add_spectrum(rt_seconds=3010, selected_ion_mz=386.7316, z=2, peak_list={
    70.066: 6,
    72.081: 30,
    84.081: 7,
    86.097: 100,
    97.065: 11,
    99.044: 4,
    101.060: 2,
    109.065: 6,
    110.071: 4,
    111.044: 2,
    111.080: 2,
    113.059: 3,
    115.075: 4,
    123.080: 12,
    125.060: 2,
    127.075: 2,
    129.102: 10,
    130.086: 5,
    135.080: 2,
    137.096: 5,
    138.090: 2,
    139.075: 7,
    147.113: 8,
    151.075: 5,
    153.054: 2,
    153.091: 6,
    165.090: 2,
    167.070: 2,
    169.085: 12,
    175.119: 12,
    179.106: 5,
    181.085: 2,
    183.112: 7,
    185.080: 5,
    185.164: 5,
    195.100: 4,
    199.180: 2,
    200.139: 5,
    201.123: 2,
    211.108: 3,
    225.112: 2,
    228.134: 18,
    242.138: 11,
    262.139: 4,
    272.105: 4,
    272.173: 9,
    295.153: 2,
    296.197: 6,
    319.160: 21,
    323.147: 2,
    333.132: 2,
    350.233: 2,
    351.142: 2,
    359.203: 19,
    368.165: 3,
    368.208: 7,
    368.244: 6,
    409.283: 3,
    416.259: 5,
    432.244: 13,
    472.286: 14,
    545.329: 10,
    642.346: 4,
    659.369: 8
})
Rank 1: LNLIGDK (prob. 99%)
Chemical formula: C34H61N9O11
Theoretical neutral mass: 771.4491 Da
Precursor error: -0.5 ppm
Share of listed intensity explained: 44%
Backbone bonds with an ion: 6 of 6
From protein: Translation machinery-associated protein 16 (Tma16, Q9CR02)
Protein positions: 48-54
Measured neutral mass: 771.449 Da
Stretches of unproven order: none
Matched peaks: 86.097: immonium L/I | 319.160: y3 | 228.134: b2 | 432.244: y4 | 129.102: y1-H2O | 545.329: y5 | 147.113: y1 | 659.369: y6 | 84.081: immonium K-NH3 | 200.139: a2 | 130.086: y1-NH3 | 642.346: y6-NH3 | 262.139: y2 | 211.108: b2-NH3

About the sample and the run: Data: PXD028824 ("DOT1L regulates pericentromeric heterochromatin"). The sample was obtained from Mus musculus. Sample details: material: embryonic stem cells. Enzymatic digestion was performed using trypsin. Run on Q Exactive Plus.